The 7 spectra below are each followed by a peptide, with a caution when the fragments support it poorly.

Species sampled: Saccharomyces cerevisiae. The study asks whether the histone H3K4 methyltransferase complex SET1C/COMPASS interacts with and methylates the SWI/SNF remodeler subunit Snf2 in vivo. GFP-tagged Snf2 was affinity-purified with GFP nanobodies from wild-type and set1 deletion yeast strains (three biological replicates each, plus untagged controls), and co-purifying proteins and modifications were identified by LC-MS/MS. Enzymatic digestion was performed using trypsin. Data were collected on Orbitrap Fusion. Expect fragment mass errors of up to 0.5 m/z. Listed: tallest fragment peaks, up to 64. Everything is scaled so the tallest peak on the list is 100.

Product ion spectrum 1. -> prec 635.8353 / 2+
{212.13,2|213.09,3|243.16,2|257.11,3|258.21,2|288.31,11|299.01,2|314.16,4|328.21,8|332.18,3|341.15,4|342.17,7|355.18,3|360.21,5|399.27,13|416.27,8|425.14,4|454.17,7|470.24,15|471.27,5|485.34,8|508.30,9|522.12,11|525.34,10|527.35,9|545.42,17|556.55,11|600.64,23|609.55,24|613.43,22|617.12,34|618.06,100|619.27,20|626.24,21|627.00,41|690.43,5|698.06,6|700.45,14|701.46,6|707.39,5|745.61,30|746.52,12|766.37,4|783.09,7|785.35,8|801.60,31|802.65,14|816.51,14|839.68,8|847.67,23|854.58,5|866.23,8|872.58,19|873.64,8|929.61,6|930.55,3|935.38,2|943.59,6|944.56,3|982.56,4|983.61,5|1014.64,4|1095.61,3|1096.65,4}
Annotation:
mz,ion
213.09,b2
288.31,y2
314.16,a3
342.17,b3
399.27,y3-NH3
416.27,y3
508.30,b5-H2O
527.35,y4-H2O
545.42,y4
613.43,b6
627.00,precursor-H2O²⁺
745.61,y6
746.52,y6 M+1
816.51,y7
929.61,y8
930.55,y8 M+1
983.61,b9
1096.65,b10
Possible peptides:
#1 N[Deamidated]PELASLEQIR | 80%
#2 NPELASLEQIR with an M+1 precursor | 15%
Deamidation and a 13C precursor both add about 1 Da.
Protein: Chromatin structure-remodeling complex protein RSC3 (RSC3, Q06639)

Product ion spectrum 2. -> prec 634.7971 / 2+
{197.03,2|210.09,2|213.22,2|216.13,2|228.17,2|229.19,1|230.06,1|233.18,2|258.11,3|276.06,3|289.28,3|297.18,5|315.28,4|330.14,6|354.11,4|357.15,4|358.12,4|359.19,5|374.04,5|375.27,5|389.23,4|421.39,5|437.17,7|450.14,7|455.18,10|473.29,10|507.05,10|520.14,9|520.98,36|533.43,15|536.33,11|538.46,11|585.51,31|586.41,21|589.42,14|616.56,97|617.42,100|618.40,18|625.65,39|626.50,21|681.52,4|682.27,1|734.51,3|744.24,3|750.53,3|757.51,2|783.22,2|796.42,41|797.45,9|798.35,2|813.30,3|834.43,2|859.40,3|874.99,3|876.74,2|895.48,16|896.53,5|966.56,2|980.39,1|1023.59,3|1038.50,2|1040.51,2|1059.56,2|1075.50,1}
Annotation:
mz,ion
228.17,b3-H2O
289.28,y2
455.18,b6-H2O
473.29,b6
625.65,precursor-H2O²⁺
681.52,y6
796.42,y7
797.45,y7 M+1
895.48,y8
896.53,y8 M+1
966.56,y9
980.39,b11
1023.59,y10
Possible peptides:
#1 ASSGAVN[Deamidated]GTSFNR | 55%
#2 ASSGAVNGTSFN[Deamidated]R | 25%
#3 something unlisted | 20%
Localization is not certain.

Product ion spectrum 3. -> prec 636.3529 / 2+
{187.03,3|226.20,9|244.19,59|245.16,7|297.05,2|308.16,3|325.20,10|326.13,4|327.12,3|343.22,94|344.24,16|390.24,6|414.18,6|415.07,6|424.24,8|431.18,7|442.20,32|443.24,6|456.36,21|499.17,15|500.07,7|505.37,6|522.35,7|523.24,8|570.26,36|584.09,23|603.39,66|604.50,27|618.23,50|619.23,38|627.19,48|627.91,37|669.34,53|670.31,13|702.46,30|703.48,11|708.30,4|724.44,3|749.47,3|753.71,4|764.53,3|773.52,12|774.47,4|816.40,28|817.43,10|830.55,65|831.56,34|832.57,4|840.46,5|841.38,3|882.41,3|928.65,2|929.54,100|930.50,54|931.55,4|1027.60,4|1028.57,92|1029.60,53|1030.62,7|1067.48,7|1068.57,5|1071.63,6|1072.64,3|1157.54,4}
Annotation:
mz,ion
226.20,y2-H2O
244.19,y2
325.20,y3-H2O or b3-H2O
343.22,y3
414.18,a4
424.24,b4-H2O
442.20,b4
443.24,b4 M+1
456.36,y4
499.17,b5
570.26,b6
603.39,y5
604.50,y5 M+1
627.19,precursor-H2O²⁺
669.34,b7
670.31,b7 M+1
702.46,y6
703.48,y6 M+1
773.52,y7
774.47,y7 M+1
816.40,b8
817.43,b8 M+1
830.55,y8
831.56,y8 M+1
929.54,y9
930.50,y9 M+1
1028.57,b10
1029.60,b10 M+1
Possible peptides:
#1 [Formyl]-QGEVGAVFIVPK | 90%
Molecular formula: C59H94N14O17; Intensity explained: 77%; Protein: SWI/SNF global transcription activator complex subunit SWP82 (SWP82, P43554); Order not shown by the fragments: Q1-E3, P11-K12

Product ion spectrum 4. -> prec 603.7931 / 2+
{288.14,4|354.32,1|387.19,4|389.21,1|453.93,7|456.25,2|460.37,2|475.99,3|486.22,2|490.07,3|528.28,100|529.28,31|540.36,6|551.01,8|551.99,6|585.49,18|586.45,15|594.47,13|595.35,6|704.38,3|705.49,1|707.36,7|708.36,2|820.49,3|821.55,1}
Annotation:
mz,ion
288.14,b2
387.19,b3
456.25,y4
594.47,precursor-H2O²⁺
707.36,y6
708.36,y6 M+1
820.49,y7
821.55,y7 M+1
Possible peptides:
#1 [Formyl]-C[Carbamidomethyl]VVIHNGSHR | 40%
#2 something unlisted | 60%

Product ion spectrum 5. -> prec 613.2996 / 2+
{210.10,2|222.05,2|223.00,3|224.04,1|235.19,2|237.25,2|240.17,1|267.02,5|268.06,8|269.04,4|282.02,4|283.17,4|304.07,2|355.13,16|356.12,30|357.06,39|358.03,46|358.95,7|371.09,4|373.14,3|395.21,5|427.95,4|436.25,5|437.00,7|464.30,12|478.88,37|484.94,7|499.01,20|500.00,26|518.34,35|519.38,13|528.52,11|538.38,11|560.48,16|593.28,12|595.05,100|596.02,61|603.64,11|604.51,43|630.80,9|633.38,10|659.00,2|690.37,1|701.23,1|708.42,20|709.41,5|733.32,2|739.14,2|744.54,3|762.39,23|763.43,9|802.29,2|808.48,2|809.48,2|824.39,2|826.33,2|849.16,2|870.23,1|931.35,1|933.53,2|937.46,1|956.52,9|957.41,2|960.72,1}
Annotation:
mz,ion
436.25,a4
464.30,b4
478.88,y7²⁺
518.34,y4
519.38,y4 M+1
528.52,y8²⁺
593.28,b5
604.51,precursor-H2O²⁺
633.38,y5
708.42,b6
709.41,b6 M+1
744.54,y6-H2O
762.39,y6
763.43,y6 M+1
809.48,b7
937.46,b8
956.52,y7
957.41,y7 M+1
Possible peptides:
#1 LGVH[Carbamidomethyl]EDTQNR | 90%
Molecular formula: C49H80N18O19; Intensity explained: 34%; Order not shown by the fragments: L1-G2, N9-R10

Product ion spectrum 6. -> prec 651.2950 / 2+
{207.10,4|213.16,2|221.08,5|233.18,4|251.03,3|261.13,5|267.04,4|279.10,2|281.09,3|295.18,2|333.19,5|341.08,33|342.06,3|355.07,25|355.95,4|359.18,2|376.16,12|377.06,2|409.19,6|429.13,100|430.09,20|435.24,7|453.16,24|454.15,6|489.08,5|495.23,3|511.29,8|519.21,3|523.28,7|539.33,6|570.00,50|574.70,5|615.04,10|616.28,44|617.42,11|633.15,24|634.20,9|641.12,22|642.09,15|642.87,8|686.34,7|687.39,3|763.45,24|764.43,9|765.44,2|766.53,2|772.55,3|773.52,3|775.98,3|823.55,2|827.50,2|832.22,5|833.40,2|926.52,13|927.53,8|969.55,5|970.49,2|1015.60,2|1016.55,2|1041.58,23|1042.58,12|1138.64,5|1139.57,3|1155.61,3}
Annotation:
mz,ion
233.18,a2
261.13,b2
333.19,y2
376.16,b3
377.06,b3 M+1
511.29,a4
519.21,y3
539.33,b4
570.00,y8²⁺
616.28,y4
617.42,y4 M+1
686.34,b5
687.39,b5 M+1
763.45,y5
764.43,y5 M+1
926.52,y6
927.53,y6 M+1
969.55,b7
970.49,b7 M+1
1041.58,y7
1042.58,y7 M+1
1138.64,y8
1139.57,y8 M+1
1155.61,b8
Possible peptides:
#1 YPDYFPE[Carbamidomethyl]WK | 90%
Molecular formula: C65H80N12O17; Intensity explained: 40%; Protein: Actin-like protein ARP9 (ARP9, Q05123); Order not shown by the fragments: none

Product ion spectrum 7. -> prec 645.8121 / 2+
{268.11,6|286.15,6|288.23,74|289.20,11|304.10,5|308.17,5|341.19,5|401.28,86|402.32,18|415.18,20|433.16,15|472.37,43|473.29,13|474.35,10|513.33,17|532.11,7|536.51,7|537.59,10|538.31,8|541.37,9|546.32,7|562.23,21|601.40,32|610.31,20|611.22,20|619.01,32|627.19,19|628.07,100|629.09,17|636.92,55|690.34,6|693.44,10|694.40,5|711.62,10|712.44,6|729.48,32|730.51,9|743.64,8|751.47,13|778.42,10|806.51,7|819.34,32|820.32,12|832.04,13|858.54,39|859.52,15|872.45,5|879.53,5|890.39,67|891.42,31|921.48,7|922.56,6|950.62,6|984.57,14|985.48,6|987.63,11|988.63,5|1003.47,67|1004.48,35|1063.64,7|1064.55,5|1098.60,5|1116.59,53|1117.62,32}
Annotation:
mz,ion
286.15,b3-H2O
288.23,y2
304.10,b3
401.28,y3
402.32,y3 M+1
415.18,b4-H2O
433.16,b4
472.37,y4
473.29,y4 M+1
562.23,b5
601.40,y5
636.92,precursor-H2O²⁺
690.34,b6
729.48,y6
730.51,y6 M+1
819.34,b7
820.32,b7 M+1
858.54,y7
859.52,y7 M+1
872.45,b8-H2O
890.39,b8
891.42,b8 M+1
987.63,y8
988.63,y8 M+1
1003.47,b9
1004.48,b9 M+1
1098.60,b10-H2O
1116.59,b10
1117.62,b10 M+1
Possible peptides:
#1 [Formyl]-STSEEQEALLR | 85%
#2 something unlisted | 15%
Molecular formula: C52H87N15O23; Intensity explained: 65%; Protein: Transcription regulatory protein SNF2 (SNF2, P22082); Order not shown by the fragments: S1-S3